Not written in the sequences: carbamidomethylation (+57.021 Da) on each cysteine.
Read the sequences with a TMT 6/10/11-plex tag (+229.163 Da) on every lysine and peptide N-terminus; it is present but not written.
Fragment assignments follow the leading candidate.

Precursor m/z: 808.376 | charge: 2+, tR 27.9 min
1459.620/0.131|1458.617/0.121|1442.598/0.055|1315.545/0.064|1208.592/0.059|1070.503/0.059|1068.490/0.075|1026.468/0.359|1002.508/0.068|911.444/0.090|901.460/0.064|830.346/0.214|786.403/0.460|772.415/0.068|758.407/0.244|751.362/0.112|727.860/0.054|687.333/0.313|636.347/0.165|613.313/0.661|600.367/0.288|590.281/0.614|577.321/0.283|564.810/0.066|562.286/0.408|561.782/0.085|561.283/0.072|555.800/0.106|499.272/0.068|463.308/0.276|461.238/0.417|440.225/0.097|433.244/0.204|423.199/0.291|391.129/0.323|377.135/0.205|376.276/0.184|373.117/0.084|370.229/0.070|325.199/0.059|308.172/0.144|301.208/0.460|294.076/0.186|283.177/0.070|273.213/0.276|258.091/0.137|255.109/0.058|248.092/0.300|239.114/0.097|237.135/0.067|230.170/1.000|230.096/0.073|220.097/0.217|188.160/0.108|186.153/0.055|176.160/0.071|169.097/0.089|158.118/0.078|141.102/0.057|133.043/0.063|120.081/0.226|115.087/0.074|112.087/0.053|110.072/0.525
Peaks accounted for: 294.076 y2 +CD, 391.129 y3 +P, 830.346 y7, 1026.468 y9 +PV, 1315.545 y11 +CE, 301.208 b1 +A, 461.238 b2 +C, 590.281 b3 +E, 687.333 b4 +P, 786.403 b5 +V, 555.800 b8²⁺ +PAR, 613.313 b9²⁺ +D, 373.117 y3-H2O, 1208.592 b9-NH3, 273.213 a1, 433.244 a2, 562.286 a3, 758.407 a5, 141.102 int. PA-CO, 169.097 int. PA, 230.096 int. PC-CO, 258.091 int. PC, 325.199 int. PAR, 440.225 int. PARD, 636.347 int. PVPARD, 112.087 imm(R-NH3), 133.043 imm(C(cam)), 230.170 cleaved tag
Top candidate: ACEPVPARDPCD (confidence 99%)
Calculated monoisotopic mass: 1614.7333 Da | Species: Mus musculus | Cleavage: one end was not made by the enzyme

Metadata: Source organism: Mus musculus. The sample: strain: C57BL/6 background; material: tibialis anterior muscle; health: mixed: healthy and Duchenne muscular dystrophy models; time: 16 weeks of age; multiplexed genotypes: wild type, mdx, mdx52 (3 mice each); fraction: IEF fraction 33. The peptides come from proteins digested with trypsin. Acquired on Q Exactive with HCD.